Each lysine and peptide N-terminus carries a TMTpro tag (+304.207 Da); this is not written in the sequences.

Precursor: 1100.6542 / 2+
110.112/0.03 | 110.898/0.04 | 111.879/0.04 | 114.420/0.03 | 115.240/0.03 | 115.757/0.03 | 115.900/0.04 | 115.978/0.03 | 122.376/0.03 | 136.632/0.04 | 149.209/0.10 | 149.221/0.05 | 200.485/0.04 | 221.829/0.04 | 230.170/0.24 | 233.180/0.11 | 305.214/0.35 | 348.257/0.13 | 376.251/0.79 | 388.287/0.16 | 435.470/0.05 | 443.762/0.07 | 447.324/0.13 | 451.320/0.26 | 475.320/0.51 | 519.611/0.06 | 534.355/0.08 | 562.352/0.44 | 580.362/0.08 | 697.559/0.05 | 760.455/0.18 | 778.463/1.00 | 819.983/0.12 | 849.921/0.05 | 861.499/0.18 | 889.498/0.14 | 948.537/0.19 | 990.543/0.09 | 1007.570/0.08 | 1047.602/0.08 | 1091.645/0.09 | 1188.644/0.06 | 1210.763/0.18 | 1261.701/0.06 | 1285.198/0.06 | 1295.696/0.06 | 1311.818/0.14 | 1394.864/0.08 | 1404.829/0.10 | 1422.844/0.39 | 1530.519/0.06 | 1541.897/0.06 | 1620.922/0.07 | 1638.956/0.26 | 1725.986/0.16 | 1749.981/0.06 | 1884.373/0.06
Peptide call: AVSPTETKPTEK, 0.99
Matched intensity: 73%; Cleavages seen: 10 of 11; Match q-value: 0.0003; Neutral mass: 2199.294 Da
Fragment ions: 305.214 -> cleaved tag, 348.257 -> a1, 376.251 -> b1, 447.324 -> a2, 451.320 -> y1, 475.320 -> b2, 534.355 -> a3, 562.352 -> b3, 580.362 -> y2, 760.455 -> b5, 778.463 -> y4, 819.983 -> y9²⁺, 861.499 -> a6, 889.498 -> b6, 990.543 -> b7, 1091.645 -> parent-H2O²⁺, 1210.763 -> y5, 1311.818 -> y6, 1404.829 -> b8-H2O, 1422.844 -> b8, 1541.897 -> y8, 1638.956 -> y9, 1725.986 -> y10, 1749.981 -> b11

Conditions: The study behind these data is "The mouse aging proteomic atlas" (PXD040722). The sample was taken from Mus musculus. The sample: strain: C57BL/6J; genotype: wild type; mixed in run: ages 6, 15, 24 and 30 months. enzyme=trypsin. The instrument used was Orbitrap Fusion Lumos.